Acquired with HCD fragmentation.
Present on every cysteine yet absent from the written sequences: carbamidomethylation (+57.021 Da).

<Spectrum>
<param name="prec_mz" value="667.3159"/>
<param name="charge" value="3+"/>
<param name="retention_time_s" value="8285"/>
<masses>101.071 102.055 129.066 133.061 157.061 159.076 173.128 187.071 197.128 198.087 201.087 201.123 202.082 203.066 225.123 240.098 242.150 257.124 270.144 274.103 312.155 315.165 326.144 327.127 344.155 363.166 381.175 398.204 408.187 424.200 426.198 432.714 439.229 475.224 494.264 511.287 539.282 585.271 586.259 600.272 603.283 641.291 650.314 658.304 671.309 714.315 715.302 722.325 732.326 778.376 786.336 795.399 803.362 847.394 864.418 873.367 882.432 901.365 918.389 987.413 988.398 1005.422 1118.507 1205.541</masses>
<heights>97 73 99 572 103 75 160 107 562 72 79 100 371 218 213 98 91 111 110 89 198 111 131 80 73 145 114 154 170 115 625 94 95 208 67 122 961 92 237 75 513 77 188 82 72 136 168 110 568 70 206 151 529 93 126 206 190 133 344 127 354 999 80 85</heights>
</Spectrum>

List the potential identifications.
(-17.03)-QISNLQQSISDAEQRGEN
Certainty: confident, 99%
Lower-ranked matches: none in contention

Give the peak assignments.
101.071 [immonium Q]; 102.055 [immonium E]; 133.061 [y1]; 159.076 [int(DA-CO)]; 173.128 [int(IS-CO)]; 187.071 [int(DA)]; 197.128 [a2]; 201.087 [int(AE)]; 201.123 [int(IS)]; 202.082 [int(SN)]; 203.066 [int(SD)]; 225.123 [b2]; 242.150 [int(LQ)]; 257.124 [int(QQ)]; 274.103 [int(SDA)]; 312.155 [b3]; 315.165 [int(ISN)]; 326.144 [int(QQS-H2O)]; 344.155 [int(QQS)]; 398.204 [a4]; 408.187 [b4-H2O]; 426.198 [b4]; 475.224 [y4]; 511.287 [a5]; 539.282 [b5]; 585.271 [y5-H2O]; 586.259 [y5-NH3]; 603.283 [y5]; 650.314 [b6-NH3]; 714.315 [y6-H2O]; 715.302 [y6-NH3]; 722.325 [y13-H2O²⁺]; 732.326 [y6]; 778.376 [b7-NH3]; 786.336 [y7-NH3]; 795.399 [b7]; 803.362 [y7]; 864.418 [b8-H2O]; 882.432 [b8]; 901.365 [y8-NH3]; 918.389 [y8]; 987.413 [y9-H2O]; 988.398 [y9-NH3]; 1005.422 [y9]; 1118.507 [y10]; 1205.541 [y11]